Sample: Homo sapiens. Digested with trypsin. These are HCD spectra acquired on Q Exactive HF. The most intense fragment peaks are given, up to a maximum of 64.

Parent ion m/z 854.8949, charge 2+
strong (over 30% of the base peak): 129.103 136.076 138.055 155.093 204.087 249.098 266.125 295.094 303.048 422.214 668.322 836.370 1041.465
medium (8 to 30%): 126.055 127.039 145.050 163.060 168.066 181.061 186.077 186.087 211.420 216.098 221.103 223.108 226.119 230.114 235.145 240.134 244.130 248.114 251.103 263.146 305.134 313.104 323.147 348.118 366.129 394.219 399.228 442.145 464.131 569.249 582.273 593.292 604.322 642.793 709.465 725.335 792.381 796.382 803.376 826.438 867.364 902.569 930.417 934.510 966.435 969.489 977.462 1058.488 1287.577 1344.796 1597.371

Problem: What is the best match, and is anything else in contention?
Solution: HQGVM(ox)VGMGQKDSYVG
Reliability: 99%

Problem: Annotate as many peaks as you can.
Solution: y7 at 796.382; y12 at 1287.577; b2 at 266.125; b3 at 323.147; b4 at 422.214; b5 at 569.249; b6 at 668.322; b7 at 725.335; b10 at 1041.465; b12²⁺ at 642.793; y8-NH3 at 836.370; y9-H2O at 966.435; b2-H2O at 248.114; b2-NH3 at 249.098; b3-H2O at 305.134; b6-CH4SO at 604.322; b8-CH4SO at 792.381; b10-CH4SO at 977.462; a4 at 394.219; int DSY-H2O at 348.118; int DSY at 366.129; Y immonium at 136.076

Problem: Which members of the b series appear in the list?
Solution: b2, b3, b4, b5, b6, b7, b10 and b12.

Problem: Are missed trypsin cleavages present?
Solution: Missed cleavages: 1; C-terminal to K11.